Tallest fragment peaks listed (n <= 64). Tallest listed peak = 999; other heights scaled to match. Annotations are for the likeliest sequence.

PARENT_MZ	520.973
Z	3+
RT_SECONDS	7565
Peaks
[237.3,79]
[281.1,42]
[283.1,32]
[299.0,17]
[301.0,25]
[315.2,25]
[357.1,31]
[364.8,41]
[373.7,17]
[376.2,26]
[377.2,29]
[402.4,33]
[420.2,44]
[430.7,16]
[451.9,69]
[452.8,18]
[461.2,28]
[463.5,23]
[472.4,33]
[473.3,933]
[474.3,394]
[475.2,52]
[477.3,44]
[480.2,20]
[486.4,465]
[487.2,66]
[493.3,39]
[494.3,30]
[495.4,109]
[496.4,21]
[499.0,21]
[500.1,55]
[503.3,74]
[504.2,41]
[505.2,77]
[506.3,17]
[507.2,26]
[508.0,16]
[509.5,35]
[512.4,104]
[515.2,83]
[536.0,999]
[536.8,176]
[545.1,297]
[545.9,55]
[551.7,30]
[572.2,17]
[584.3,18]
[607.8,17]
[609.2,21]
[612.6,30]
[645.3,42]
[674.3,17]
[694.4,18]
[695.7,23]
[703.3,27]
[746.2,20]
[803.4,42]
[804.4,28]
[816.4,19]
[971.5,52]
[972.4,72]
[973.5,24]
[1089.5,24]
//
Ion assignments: {"y1": 376.2, "y2": 473.3, "b1": 377.2, "b5": 803.4, "b5^2": 402.4, "b6^2": 451.9, "b7^2": 495.4, "b8^2": 545.1, "b7-H2O^2": 486.4, "b8-H2O^2": 536.0, "p-H2O^3": 515.2, "b5 iso1": 804.4}
Sequence: (tmt)-M(ox)PSLEVSVPK(tmt)
Probability correct: 99%
Formula: C64[13C]8H123N13[15N]2O20S | Explained intensity: 57% | Cleavages seen: 6 of 9 | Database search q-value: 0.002 | Species: Mus musculus | Measured neutral mass: 1559.897 Da | Residues whose order the peaks leave open: P2-E5

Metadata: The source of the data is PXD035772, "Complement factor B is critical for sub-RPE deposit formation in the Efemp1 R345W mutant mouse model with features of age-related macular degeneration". Organism of origin: Mus musculus. The study tests whether alternative complement pathway factor B (Cfb) is needed for sub-RPE deposit formation in Efemp1 R345W knock-in mice, a model with features of age-related macular degeneration. Eye proteomes from aged mice of different genotypes were compared by TMT11 multiplexed quantitative proteomics. All runs are fractions of one pooled labelled sample. For digestion, trypsin was used. MS2 spectra: CID, acquired on Orbitrap Fusion Lumos. Expect fragment mass errors of up to 0.5 m/z.